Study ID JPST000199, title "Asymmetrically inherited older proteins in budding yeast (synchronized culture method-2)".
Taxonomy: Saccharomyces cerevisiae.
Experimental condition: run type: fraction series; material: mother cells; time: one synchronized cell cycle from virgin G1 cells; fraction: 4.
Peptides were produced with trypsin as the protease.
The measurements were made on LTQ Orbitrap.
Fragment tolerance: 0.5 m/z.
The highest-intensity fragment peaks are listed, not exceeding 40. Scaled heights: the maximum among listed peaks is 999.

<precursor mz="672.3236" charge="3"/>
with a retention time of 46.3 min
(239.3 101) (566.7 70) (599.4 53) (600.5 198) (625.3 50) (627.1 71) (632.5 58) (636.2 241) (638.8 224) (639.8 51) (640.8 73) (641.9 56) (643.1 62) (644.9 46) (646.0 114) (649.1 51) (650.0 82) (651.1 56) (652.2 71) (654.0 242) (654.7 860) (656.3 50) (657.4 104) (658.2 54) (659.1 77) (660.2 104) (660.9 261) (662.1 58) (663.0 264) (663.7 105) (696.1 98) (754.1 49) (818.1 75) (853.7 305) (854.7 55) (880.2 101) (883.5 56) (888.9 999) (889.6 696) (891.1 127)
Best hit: THAAEDEESEDNK[Label:13C(6)]LLSSK[Label:13C(6)]
ID confidence: 80%
Next best: -
Measured neutral mass: 2013.949 Da
Labelled peaks:
(239.3 101)[b2] (566.7 70)[y10^2] (599.4 53)[unknown] (600.5 198)[unknown] (625.3 50)[b6] (627.1 71)[unknown] (632.5 58)[unknown] (636.2 241)[unknown] (638.8 224)[y17^3] (639.8 51)[unknown] (640.8 73)[unknown] (641.9 56)[unknown] (643.1 62)[unknown] (644.9 46)[unknown] (646.0 114)[unknown] (649.1 51)[unknown] (650.0 82)[unknown] (651.1 56)[unknown] (652.2 71)[unknown] (654.0 242)[unknown] (654.7 860)[unknown] (656.3 50)[unknown] (657.4 104)[unknown] (658.2 54)[unknown] (659.1 77)[unknown] (660.2 104)[unknown] (660.9 261)[unknown] (662.1 58)[unknown] (663.0 264)[unknown] (663.7 105)[unknown] (696.1 98)[y12^2] (754.1 49)[unknown] (818.1 75)[y14^2] (853.7 305)[y15^2] (854.7 55)[unknown] (880.2 101)[unknown] (883.5 56)[b8] (888.9 999)[unknown] (889.6 696)[unknown] (891.1 127)[unknown]